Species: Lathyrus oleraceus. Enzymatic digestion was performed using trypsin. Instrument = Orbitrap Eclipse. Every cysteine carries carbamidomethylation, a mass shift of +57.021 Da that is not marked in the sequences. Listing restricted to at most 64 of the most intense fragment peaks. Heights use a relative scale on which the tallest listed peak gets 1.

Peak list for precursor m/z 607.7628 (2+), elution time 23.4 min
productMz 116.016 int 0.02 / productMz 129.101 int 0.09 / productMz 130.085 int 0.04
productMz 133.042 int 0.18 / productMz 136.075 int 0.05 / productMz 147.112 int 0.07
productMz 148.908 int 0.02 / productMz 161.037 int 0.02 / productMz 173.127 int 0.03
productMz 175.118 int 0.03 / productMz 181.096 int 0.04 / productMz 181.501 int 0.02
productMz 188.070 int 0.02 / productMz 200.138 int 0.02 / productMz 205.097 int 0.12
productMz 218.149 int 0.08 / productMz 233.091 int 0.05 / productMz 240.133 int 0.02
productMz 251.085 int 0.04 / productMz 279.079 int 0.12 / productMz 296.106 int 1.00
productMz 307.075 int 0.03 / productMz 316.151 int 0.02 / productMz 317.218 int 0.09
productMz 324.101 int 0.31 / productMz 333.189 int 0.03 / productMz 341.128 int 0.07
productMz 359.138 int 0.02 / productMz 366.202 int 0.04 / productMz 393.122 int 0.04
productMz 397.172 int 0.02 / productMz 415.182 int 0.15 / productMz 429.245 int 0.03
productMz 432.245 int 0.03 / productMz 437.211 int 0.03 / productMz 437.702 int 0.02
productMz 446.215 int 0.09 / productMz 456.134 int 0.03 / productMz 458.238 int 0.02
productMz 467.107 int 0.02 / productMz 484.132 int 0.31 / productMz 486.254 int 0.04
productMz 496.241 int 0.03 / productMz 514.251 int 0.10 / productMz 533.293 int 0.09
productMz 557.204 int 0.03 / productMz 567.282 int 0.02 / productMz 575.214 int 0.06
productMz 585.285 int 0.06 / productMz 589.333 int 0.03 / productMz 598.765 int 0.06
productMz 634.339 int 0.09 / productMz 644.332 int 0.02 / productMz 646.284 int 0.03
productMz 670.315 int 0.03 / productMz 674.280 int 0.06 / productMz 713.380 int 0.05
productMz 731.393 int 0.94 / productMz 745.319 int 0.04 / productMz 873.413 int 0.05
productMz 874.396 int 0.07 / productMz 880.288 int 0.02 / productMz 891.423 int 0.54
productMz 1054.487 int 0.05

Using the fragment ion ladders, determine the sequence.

The precursor is at m/z 607.7628, its charge is 2+, and its neutral mass is 1213.511 Da.

y series (read from the C-terminus; start 19.018, water plus a proton):
y1 147.112: +128.094 = K
y2 218.149: +71.037 = A
y3 317.218: +99.069 = V
y4 432.245: +115.027 = D
y5 533.293: +101.048 = T
y6 634.339: +101.046 = T
y7 731.393: +97.054 = P
y8 891.423: +160.030 = C(+57.02)
y9 1054.487: +163.064 = Y
What remains between the final y ion and the whole peptide (MH+)? 160.03 = C(+57.02)

b series, N-terminal residue first, counted from a proton (1.007):
b2 324.101: +323.094 = possibly C(+57.02) + Y
b3 484.132: +160.031 = C(+57.02)

Match: CYCPTTDVAK, calculated mass 1213.511 Da.

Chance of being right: 0.99
Fragment annotation: [(129.101, "y1-H2O"), (130.085, "y1-NH3"), (133.042, "a1"), (136.075, "imm Y"), (147.112, "y1"), (200.138, "y2-H2O"), (218.149, "y2"), (296.106, "a2"), (316.151, "TDV internal"), (317.218, "y3"), (324.101, "b2"), (341.128, "CPT-H2O internal"), (359.138, "CPT internal"), (366.202, "y7^2+"), (415.182, "PTTD internal"), (432.245, "y4"), (437.211, "y8-H2O^2+"), (437.702, "y8-NH3^2+"), (446.215, "y8^2+"), (456.134, "a3"), (484.132, "b3"), (514.251, "PTTDV internal"), (533.293, "y5"), (585.285, "PTTDVA internal"), (634.339, "y6"), (713.380, "y7-H2O"), (731.393, "y7"), (873.413, "y8-H2O"), (874.396, "y8-NH3"), (880.288, "b7-H2O"), (891.423, "y8"), (1054.487, "y9")]